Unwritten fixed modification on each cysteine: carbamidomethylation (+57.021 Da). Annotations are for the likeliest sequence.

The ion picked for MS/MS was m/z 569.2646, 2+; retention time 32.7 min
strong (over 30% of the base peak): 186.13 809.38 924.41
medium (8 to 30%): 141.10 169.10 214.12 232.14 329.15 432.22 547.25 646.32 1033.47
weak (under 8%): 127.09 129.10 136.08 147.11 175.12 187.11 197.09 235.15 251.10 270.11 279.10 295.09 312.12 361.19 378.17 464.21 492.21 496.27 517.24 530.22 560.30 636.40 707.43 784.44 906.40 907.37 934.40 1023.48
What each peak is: 175.12 y1+ | 232.14 y2+ | 361.19 y3+ | 432.22 y4+ | 547.25 y5+ | 646.32 y6+ | 809.38 y7+ | 924.41 y8+ | 1023.48 y9+ | 214.12 b2+ | 329.15 b3+ | 492.21 b4+ | 530.22 y5-NH3+ | 906.40 y8-H2O+ | 197.09 b2-NH3+ | 312.12 b3-NH3+ | 186.13 a2+ | 251.10 internal DY-CO | 279.10 internal DY | 378.17 internal VDY | 136.08 Y immonium
Sequence: NVDYVDAEGR [99%]
Monoisotopic mass: 1136.5098 Da; Backbone bonds with an ion: 9 of 9; Species: Homo sapiens

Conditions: The sample originates from Homo sapiens. For these spectra the fragmentation method was HCD.